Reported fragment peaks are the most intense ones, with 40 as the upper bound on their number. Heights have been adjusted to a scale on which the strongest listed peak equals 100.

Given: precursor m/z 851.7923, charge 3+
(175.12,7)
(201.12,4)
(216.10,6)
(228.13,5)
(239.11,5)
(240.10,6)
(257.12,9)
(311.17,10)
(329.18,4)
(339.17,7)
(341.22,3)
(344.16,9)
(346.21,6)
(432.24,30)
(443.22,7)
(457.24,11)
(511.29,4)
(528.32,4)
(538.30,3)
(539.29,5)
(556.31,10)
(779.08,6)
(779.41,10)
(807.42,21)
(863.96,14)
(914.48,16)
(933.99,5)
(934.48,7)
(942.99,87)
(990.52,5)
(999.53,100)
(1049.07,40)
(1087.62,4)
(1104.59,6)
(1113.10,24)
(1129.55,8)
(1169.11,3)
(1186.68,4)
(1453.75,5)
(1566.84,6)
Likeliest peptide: LSQQVLGTLGTVARPSGMPIDAWR (probable)
Modified residues: none
Precursor error: +0.7 ppm
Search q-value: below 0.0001
Taxon: Frankia alni
Neutral mass: 2552.355 Da
Ion assignments:
y1 175.12
y3 432.24
y10 1129.55
y15 2+ 807.42
y16 2+ 863.96
y17 2+ 914.48
y18 2+ 942.99
y19 2+ 999.53
y20 2+ 1049.07
y21 2+ 1113.10
b2 201.12
b3 329.18
b4 457.24
b5 556.31
y18-H2O 2+ 933.99
y18-NH3 2+ 934.48
y19-H2O 2+ 990.52
y21-NH3 2+ 1104.59
b3-H2O 311.17
b5-H2O 538.30
b5-NH3 539.29
a5 528.32
SQ internal 216.10
QV internal 228.13
QQ internal 257.12
QVL internal 341.22
SQQ internal 344.16
SQQV internal 443.22

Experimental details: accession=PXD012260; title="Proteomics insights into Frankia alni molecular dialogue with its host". In terms of species, the sample is from Frankia alni ACN14a. Experimental condition: strain: ACN14a. Digestion enzyme: trypsin. The mass spectrometer was Q Exactive.